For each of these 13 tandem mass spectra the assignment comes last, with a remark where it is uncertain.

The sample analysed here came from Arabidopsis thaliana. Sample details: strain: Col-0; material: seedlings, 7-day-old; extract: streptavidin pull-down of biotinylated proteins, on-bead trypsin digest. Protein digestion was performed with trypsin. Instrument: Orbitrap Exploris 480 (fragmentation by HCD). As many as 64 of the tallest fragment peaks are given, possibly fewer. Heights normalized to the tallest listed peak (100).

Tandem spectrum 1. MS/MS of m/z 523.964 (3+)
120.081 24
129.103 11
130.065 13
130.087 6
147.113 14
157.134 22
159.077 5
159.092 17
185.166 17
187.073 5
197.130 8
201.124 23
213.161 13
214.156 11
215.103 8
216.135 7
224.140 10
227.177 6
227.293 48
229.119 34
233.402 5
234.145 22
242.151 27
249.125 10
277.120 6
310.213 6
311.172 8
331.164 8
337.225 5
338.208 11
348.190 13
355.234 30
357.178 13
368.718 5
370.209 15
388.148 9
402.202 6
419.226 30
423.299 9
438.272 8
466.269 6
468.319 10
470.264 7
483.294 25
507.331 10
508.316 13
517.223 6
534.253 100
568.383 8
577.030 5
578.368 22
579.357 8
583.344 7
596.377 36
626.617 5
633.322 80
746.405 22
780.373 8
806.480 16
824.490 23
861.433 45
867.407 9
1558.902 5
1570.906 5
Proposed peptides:
1. QLILGAIDLVDANSK (almost certain, 99%)
Monoisotopic mass: 1568.8774 Da; Observed mass: 1568.870 Da
Peak assignments:
129.10 → y_1-H2O
130.09 → y_1-NH3
147.11 → y_1
159.08 → int. DA-CO
185.17 → int. LV-CO
187.07 → int. DA
201.12 → int. ID-CO
213.16 → int. LV
214.16 → a_2
215.10 → int. VD
216.14 → y_2-H2O
224.14 → b_2-H2O
227.18 → int. LI
229.12 → int. ID
234.15 → y_2
242.15 → b_2
331.16 → y_3-NH3
337.23 → b_3-H2O
338.21 → b_3-NH3
348.19 → y_3
355.23 → b_3
357.18 → int. GAID
388.15 → int. DANS
402.20 → y_4-NH3
419.23 → y_4
468.32 → b_4
507.33 → b_5-H2O
508.32 → b_5-NH3
517.22 → y_5-NH3
534.25 → y_5
568.38 → a_6
578.37 → b_6-H2O
579.36 → b_6-NH3
596.38 → b_6
633.32 → y_6
746.41 → y_7
806.48 → b_8-H2O
824.49 → b_8
861.43 → y_8

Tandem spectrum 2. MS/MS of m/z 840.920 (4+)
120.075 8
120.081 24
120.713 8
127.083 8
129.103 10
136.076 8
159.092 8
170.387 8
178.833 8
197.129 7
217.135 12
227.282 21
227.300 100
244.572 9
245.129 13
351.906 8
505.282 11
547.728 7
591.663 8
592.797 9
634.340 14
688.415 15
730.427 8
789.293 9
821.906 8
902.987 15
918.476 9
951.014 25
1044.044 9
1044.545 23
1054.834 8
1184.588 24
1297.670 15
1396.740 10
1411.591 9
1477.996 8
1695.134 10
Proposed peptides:
1. ETGQNQQVQNFGEPFFLVIHEGETLEEIK (about even, 60%)
2. none of these (about even, 40%)
Observed mass: 3359.651 Da
Peak assignments:
120.08 → immonium F
129.10 → y_1-H2O
505.28 → int. PFFL
592.80 → y_10^2+
634.34 → y_16^3+
918.48 → y_8
951.01 → y_16^2+
1044.04 → y_18^2+
1184.59 → y_10
1297.67 → y_11
1396.74 → y_12

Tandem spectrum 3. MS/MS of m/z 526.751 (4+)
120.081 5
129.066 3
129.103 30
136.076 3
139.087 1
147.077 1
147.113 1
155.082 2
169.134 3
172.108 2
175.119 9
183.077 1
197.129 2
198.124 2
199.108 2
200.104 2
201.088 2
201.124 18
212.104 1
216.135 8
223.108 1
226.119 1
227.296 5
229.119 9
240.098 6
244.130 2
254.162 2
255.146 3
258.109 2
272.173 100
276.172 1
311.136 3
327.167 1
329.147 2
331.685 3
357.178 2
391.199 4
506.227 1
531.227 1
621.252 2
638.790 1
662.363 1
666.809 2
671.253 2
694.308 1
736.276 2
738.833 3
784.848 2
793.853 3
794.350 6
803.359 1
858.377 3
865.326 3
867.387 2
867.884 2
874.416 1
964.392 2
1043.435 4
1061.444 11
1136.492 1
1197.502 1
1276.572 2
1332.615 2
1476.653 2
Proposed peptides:
1. VEQAESKPVEDDDFKDPR (highly likely, 90%)
Monoisotopic mass: 2102.9756 Da; Observed mass: 2102.975 Da
Peak assignments:
120.08 → immonium F
169.13 → int. PV-CO
172.11 → int. QA-CO
175.12 → y_1
183.08 → int. AE-H2O
197.13 → int. PV
198.12 → int. SK-H2O
200.10 → int. QA
201.09 → int. AE
201.12 → a_2
216.14 → int. SK
229.12 → b_2
240.10 → int. EQ-H2O
244.13 → int. KD
254.16 → y_2-H2O
255.15 → y_2-NH3
258.11 → int. EQ
272.17 → y_2
276.17 → int. FK
311.14 → int. EQA-H2O
329.15 → int. EQA
331.69 → y_5^2+
357.18 → b_3
391.20 → int. DFK
506.23 → int. DDFK
662.36 → y_5
666.81 → y_11^2+
671.25 → int. PVEDDD
874.42 → y_15^2+
1136.49 → y_9
1332.62 → y_11

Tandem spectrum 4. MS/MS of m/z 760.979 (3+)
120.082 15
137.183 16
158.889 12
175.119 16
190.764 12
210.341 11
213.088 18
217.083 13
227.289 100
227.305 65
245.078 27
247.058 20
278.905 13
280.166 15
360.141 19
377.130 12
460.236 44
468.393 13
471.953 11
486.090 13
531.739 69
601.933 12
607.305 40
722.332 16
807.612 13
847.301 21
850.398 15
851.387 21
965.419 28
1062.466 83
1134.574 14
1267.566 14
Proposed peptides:
1. DEDQPC[Methylthio]IVGSEPDQDFPGMR (highly likely, 90%)
Monoisotopic mass: 2279.9133 Da; Observed mass: 2279.915 Da
Peak assignments:
120.08 → immonium F
175.12 → y_1
213.09 → int. PD
217.08 → a_2
245.08 → b_2
247.06 → int. PC[Methylthio]
360.14 → int. PC[Methylthio]I
460.24 → y_4
531.74 → y_9^2+
607.31 → y_5
722.33 → y_6
847.30 → b_7
850.40 → y_7
965.42 → y_8
1062.47 → y_9

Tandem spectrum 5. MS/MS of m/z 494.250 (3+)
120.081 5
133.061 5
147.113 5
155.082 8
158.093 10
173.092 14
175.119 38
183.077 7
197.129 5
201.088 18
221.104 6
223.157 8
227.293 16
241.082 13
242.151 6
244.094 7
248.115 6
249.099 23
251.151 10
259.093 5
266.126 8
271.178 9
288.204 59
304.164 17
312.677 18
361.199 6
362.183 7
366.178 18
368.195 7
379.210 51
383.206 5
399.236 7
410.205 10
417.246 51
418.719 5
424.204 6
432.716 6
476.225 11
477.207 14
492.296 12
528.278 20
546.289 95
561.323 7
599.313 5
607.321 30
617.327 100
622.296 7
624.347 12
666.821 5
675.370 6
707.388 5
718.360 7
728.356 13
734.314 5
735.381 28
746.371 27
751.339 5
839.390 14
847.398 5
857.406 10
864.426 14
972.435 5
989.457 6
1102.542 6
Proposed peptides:
1. LQHIDQEAEELR (almost certain, 99%)
Monoisotopic mass: 1479.7318 Da; Observed mass: 1479.728 Da
Peak assignments:
158.09 → y_1-NH3
173.09 → int. EA-CO
175.12 → y_1
183.08 → int. EA-H2O
201.09 → int. EA
223.16 → int. HI-CO
241.08 → int. EE-H2O
242.15 → b_2
244.09 → int. DQ
251.15 → int. HI
259.09 → int. EE
266.13 → int. QH
271.18 → y_2-NH3
288.20 → y_2
304.16 → b_5^2+
361.20 → b_3-H2O
362.18 → b_3-NH3
366.18 → int. HID
368.20 → b_6^2+
379.21 → b_3
399.24 → y_3-H2O
417.25 → y_3
424.20 → b_7-NH3^2+
432.72 → b_7^2+
492.30 → b_4
528.28 → y_4-H2O
546.29 → y_4
599.31 → y_5-H2O
607.32 → b_5
617.33 → y_5
707.39 → a_6
718.36 → b_6-NH3
728.36 → y_6-H2O
735.38 → b_6
746.37 → y_6
847.40 → b_7-NH3
857.41 → y_7-NH3
864.43 → b_7
972.44 → y_8-NH3
989.46 → y_8
1102.54 → y_9

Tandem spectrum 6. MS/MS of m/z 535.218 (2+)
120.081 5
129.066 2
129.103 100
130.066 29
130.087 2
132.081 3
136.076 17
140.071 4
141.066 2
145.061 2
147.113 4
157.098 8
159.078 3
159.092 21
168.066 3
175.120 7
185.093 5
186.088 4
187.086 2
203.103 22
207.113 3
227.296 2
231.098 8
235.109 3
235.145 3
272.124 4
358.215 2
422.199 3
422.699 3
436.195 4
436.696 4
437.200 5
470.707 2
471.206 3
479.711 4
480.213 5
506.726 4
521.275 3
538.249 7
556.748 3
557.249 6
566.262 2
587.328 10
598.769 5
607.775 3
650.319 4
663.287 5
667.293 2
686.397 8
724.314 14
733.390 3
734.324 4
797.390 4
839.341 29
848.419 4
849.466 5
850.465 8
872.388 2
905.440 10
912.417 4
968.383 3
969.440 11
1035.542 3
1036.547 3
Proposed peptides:
1. TEDGETLC[Methylthio]R (almost certain, 99%)
Monoisotopic mass: 1068.4216 Da; Observed mass: 1068.421 Da
Peak assignments:
175.12 → y_1
203.10 → a_2
231.10 → b_2
437.20 → y_3
538.25 → y_4
667.29 → y_5
724.31 → y_6
839.34 → y_7
968.38 → y_8

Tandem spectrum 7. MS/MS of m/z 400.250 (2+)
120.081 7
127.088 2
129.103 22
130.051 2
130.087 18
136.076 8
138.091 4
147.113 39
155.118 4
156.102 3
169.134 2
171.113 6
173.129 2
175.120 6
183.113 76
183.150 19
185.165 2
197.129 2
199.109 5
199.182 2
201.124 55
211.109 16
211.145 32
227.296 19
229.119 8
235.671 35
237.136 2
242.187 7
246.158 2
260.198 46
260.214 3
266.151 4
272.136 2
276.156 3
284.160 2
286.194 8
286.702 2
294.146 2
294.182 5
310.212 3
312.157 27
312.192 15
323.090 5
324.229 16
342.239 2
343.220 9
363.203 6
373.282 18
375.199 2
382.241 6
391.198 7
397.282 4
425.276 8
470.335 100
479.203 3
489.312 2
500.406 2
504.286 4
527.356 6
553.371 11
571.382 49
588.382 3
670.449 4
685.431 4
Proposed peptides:
1. EVTPLLK (almost certain, 99%)
Monoisotopic mass: 798.4851 Da; Observed mass: 798.485 Da
Peak assignments:
129.10 → y_1-H2O
130.09 → y_1-NH3
147.11 → y_1
171.11 → int. TP-CO
183.15 → int. PL-CO
199.11 → int. TP
201.12 → a_2
211.11 → b_2-H2O
211.15 → int. PL
229.12 → b_2
235.67 → y_4^2+
242.19 → y_2-H2O
260.20 → y_2
286.19 → y_5^2+
294.18 → int. TPL-H2O
312.16 → b_3-H2O
312.19 → int. TPL
324.23 → int. PLL
373.28 → y_3
425.28 → int. TPLL
470.34 → y_4
553.37 → y_5-H2O
571.38 → y_5
670.45 → y_6

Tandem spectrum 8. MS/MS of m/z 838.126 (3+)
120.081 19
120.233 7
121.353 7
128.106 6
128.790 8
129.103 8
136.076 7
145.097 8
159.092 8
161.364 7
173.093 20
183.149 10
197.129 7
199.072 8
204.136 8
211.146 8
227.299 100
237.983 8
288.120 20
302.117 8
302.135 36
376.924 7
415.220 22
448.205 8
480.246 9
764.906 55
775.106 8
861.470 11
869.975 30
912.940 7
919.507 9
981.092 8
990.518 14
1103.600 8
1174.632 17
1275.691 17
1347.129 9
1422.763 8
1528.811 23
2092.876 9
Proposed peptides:
1. TAELIFVPLPETGHLLSTIEFGK (highly likely, 90%)
Monoisotopic mass: 2511.3625 Da; Observed mass: 2511.356 Da
Peak assignments:
120.08 → immonium F
129.10 → y_1-H2O
145.10 → a_2
173.09 → b_2
183.15 → int. PL-CO
197.13 → int. VP
204.14 → y_2
211.15 → int. PL
288.12 → int. ETG
302.14 → b_3
415.22 → b_4
480.25 → y_4
764.91 → y_14^2+
869.98 → y_16^2+
919.51 → y_17^2+
1174.63 → b_22-H2O^2+
1528.81 → y_14

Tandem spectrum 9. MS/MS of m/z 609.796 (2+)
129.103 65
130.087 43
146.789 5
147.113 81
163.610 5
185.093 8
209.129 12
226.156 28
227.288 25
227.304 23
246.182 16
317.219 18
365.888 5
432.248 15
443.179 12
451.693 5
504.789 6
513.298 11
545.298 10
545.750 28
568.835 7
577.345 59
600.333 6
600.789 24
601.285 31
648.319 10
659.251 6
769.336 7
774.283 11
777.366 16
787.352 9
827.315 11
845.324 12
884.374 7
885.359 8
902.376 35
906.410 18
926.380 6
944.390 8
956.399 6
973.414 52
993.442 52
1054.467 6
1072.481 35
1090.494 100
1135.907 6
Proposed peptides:
1. KPSEETDDAVK (almost certain, 99%)
Monoisotopic mass: 1217.5776 Da; Observed mass: 1217.577 Da
Peak assignments:
129.10 → y_1-H2O
130.09 → y_1-NH3
147.11 → y_1
185.09 → int. PS
209.13 → b_2-NH3
226.16 → b_2
246.18 → y_2
317.22 → y_3
432.25 → y_4
443.18 → b_8-NH3^2+
451.69 → b_8^2+
545.75 → y_10^2+
600.79 → prec-H2O^2+
601.29 → prec-NH3^2+
648.32 → y_6
659.25 → int. PSEETD
769.34 → b_7-H2O
777.37 → y_7
787.35 → b_7
884.37 → b_8-H2O
885.36 → b_8-NH3
902.38 → b_8
906.41 → y_8
973.41 → b_9
993.44 → y_9
1054.47 → b_10-H2O
1072.48 → b_10
1090.49 → y_10

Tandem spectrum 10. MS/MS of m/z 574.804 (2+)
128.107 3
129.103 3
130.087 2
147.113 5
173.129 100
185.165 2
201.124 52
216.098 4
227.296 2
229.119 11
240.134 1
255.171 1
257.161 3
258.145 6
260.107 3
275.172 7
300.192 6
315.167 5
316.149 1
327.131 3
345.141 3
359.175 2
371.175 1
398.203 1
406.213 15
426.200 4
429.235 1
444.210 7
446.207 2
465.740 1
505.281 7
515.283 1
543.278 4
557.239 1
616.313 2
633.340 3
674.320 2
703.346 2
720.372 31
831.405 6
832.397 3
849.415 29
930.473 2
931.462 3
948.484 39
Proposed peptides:
1. SIVESQVMQK (almost certain, 99%)
Monoisotopic mass: 1147.5907 Da; Taxon: Arabidopsis thaliana; Observed mass: 1147.593 Da
Peak assignments:
129.10 → y_1-H2O
130.09 → y_1-NH3
147.11 → y_1
173.13 → a_2
201.12 → b_2
216.10 → int. SQ
229.12 → int. VE
257.16 → y_2-H2O
258.15 → y_2-NH3
260.11 → int. MQ
275.17 → y_2
300.19 → b_3
315.17 → int. SQV
316.15 → int. VES
327.13 → int. ESQ-H2O
345.14 → int. ESQ
359.18 → int. QVM
406.21 → y_3
429.24 → b_4
444.21 → int. VESQ
446.21 → int. SQVM
465.74 → y_8-H2O^2+
505.28 → y_4
616.31 → y_5-NH3
633.34 → y_5
703.35 → y_6-NH3
720.37 → y_6
831.41 → y_7-H2O
849.42 → y_7
930.47 → y_8-H2O
931.46 → y_8-NH3
948.48 → y_8

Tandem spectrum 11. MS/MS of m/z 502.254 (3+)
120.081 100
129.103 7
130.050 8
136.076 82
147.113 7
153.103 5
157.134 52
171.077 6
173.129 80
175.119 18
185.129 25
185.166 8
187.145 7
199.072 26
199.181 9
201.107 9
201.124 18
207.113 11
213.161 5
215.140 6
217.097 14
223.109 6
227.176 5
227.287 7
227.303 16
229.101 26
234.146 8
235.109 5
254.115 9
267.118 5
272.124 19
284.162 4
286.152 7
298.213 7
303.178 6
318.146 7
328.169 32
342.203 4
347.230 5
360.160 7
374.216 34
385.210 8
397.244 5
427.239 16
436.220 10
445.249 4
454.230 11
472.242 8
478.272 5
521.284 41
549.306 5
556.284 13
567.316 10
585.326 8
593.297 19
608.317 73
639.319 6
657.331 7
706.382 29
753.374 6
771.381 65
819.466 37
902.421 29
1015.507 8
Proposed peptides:
1. SLSTTLMYSFAQR (almost certain, 99%)
Monoisotopic mass: 1503.7392 Da; Observed mass: 1503.740 Da
Peak assignments:
120.08 → immonium F
136.08 → immonium Y
173.13 → a_2
175.12 → y_1
187.15 → int. TL-CO
201.12 → b_2
207.11 → int. SF-CO
215.14 → int. TL
217.10 → int. SF-H2O
235.11 → int. SF
286.15 → y_2-NH3
303.18 → y_2
374.22 → y_3
472.24 → b_5-H2O
521.28 → y_4
585.33 → b_6-H2O
608.32 → y_5
753.37 → y_6-H2O
771.38 → y_6
902.42 → y_7
1015.51 → y_8

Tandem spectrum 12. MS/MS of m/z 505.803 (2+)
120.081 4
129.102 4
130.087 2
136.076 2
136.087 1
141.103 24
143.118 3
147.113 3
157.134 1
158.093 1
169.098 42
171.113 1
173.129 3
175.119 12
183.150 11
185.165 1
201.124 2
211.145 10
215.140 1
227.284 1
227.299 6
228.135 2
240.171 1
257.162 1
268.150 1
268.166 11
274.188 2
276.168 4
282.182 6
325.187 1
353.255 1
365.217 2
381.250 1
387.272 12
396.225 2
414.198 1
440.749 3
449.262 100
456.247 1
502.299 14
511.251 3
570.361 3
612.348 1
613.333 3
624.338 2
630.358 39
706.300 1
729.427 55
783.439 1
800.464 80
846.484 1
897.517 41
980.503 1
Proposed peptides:
1. IPAVQDLVR (almost certain, 99%)
Monoisotopic mass: 1009.5920 Da; Observed mass: 1009.591 Da
Peak assignments:
141.10 → int. PA-CO
143.12 → int. AV-CO
158.09 → y_1-NH3
169.10 → int. PA
171.11 → int. AV
175.12 → y_1
183.15 → a_2
211.15 → b_2
228.14 → int. VQ
257.16 → y_2-NH3
268.17 → int. PAV
274.19 → y_2
282.18 → b_3
353.26 → a_4
365.22 → y_6^2+
381.25 → b_4
387.27 → y_3
396.23 → int. PAVQ
414.20 → int. AVQD
440.75 → y_8-NH3^2+
449.26 → y_8^2+
456.25 → int. VQDL
502.30 → y_4
511.25 → int. PAVQD
612.35 → y_5-H2O
613.33 → y_5-NH3
624.34 → b_6
630.36 → y_5
729.43 → y_6
783.44 → y_7-NH3
800.46 → y_7
897.52 → y_8

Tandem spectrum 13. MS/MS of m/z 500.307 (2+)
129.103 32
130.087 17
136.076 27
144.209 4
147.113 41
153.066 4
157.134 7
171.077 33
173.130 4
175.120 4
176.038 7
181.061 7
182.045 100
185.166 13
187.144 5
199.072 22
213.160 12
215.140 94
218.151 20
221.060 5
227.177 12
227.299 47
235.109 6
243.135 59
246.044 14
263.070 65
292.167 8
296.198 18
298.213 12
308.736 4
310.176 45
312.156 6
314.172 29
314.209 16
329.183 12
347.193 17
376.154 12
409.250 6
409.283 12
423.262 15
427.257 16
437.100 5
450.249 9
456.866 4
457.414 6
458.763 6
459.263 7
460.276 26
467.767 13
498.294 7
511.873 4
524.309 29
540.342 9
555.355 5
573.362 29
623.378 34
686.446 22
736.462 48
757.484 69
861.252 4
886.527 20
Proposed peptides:
1. LEALLLEAK (almost certain, 99%)
Monoisotopic mass: 998.6012 Da; Observed mass: 998.599 Da
Peak assignments:
129.10 → y_1-H2O
130.09 → y_1-NH3
147.11 → y_1
215.14 → a_2
218.15 → y_2
243.14 → b_2
298.21 → int. ALL
314.17 → b_3
329.18 → y_3-H2O
347.19 → y_3
409.25 → b_4-H2O
427.26 → b_4
460.28 → y_4
540.34 → b_5
555.36 → y_5-H2O
573.36 → y_5
686.45 → y_6
757.48 → y_7
886.53 → y_8